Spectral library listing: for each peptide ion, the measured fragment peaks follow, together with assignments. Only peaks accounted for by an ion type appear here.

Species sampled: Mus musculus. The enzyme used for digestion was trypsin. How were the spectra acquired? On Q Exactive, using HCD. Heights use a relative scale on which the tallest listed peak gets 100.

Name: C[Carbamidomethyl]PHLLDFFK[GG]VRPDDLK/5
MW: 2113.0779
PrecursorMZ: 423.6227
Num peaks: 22
147.113 48 y1
223.155 8 int HL-CO
235.118 15 int PH
242.186 9 y2-H2O
251.150 16 int HL
260.197 100 y2
328.115 13 int PDD
368.676 28 b6^2
372.207 8 y6^2
375.224 9 y3
377.139 9 b3-H2O
395.149 32 b3
421.740 49 y7^2
468.257 10 int VRPD
479.262 22 int HLLD
484.217 16 int RPDD
508.234 16 b4
542.811 18 y8^2
576.316 16 int PHLLD
616.344 14 y9^2
736.345 33 b6
883.411 25 b7
Probability: 0.99